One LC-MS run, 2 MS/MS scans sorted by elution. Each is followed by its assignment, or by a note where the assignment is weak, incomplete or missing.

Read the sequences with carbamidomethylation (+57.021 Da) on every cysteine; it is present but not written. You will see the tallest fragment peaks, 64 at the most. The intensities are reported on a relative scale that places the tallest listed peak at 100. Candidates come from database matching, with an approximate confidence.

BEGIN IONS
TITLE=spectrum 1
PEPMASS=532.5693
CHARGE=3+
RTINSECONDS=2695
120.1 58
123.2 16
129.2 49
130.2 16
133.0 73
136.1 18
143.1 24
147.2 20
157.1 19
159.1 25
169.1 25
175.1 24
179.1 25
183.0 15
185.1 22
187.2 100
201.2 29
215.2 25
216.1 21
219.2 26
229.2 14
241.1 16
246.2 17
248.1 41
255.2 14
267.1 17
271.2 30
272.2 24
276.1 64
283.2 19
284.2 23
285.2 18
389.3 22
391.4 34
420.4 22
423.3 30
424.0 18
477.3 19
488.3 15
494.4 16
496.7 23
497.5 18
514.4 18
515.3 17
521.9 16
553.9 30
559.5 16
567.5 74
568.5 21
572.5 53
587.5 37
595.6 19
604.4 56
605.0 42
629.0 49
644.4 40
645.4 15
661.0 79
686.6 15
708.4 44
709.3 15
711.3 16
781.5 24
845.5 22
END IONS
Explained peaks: no assignments
Top candidate: unidentified

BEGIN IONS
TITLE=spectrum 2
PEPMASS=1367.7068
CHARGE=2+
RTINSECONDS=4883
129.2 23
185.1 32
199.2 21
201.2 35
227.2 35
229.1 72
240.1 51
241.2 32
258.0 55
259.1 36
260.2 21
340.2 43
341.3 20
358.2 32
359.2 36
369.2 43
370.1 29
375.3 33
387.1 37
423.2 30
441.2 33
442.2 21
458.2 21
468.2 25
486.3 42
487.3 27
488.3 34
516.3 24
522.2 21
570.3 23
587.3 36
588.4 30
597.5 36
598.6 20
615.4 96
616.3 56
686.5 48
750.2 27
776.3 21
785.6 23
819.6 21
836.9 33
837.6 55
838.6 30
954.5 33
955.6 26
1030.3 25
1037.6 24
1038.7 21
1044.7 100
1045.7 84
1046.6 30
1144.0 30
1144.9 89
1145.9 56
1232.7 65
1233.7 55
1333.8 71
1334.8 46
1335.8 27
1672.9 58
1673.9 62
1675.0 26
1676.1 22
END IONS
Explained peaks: no assignments
Top candidate: no reliable match

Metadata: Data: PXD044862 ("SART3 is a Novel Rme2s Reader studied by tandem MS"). The sample derives from Homo sapiens. Sample conditions: strain: HEK293T; material: cells; extract: GFP-Trap immunoprecipitation. Digestion protease: trypsin. How were the spectra acquired? On Orbitrap Fusion, using HCD. Expect fragment mass errors of up to 0.5 m/z.